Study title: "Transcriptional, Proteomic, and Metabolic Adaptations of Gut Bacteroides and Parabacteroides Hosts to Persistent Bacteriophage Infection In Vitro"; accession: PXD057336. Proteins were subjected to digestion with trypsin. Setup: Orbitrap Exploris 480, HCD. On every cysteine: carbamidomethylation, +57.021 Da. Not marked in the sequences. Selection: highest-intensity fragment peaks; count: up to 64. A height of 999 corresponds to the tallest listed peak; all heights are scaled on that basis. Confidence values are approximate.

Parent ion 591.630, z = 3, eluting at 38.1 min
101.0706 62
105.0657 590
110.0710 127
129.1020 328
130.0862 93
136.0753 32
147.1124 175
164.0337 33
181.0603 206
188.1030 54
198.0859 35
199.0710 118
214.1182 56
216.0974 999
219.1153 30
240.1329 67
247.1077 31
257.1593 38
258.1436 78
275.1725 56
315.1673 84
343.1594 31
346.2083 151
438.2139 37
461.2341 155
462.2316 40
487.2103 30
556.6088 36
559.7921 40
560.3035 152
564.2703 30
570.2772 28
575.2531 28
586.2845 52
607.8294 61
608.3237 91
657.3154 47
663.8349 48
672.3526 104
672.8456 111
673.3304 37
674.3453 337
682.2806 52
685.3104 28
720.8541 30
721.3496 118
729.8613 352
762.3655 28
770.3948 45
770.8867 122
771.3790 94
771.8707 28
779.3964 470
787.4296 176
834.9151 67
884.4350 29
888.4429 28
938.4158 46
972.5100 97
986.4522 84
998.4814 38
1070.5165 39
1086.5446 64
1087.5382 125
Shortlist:
1) SQVNEKN[Deamidated]GQINVDAQK (strong, 90%)
2) SQVN[Deamidated]EKNGQINVDAQK (very weak, 5%)
The peaks do not settle the modification site.
Cleavages seen: 13 of 15
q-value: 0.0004
Neutral mass: 1771.868 Da
Order taken from the database: S1-Q2, G8-Q9
Annotated peaks under the best match: 101.0706 [immonium Q]; 129.1020 [y1-H2O]; 130.0862 [y1-NH3]; 147.1124 [y1]; 188.1030 [a2]; 198.0859 [b2-H2O]; 199.0710 [b2-NH3]; 214.1182 [int VN]; 216.0974 [b2]; 257.1593 [y2-H2O]; 258.1436 [y2-NH3]; 275.1725 [y2]; 315.1673 [b3]; 343.1594 [int VNE]; 346.2083 [y3]; 461.2341 [y4]; 560.3035 [y5]; 608.3237 [y11(2+)]; 657.3154 [y6-NH3]; 663.8349 [y12-H2O(2+)]; 672.8456 [y12(2+)]; 674.3453 [y6]; 720.8541 [y13-H2O(2+)]; 721.3496 [y13-NH3(2+)]; 729.8613 [y13(2+)]; 770.8867 [y14-NH3(2+)]; 779.3964 [y14(2+)]; 787.4296 [y7]; 834.9151 [y15-NH3(2+)]; 972.5100 [y9]; 986.4522 [b9]; 1070.5165 [y10-NH3]; 1087.5382 [y10]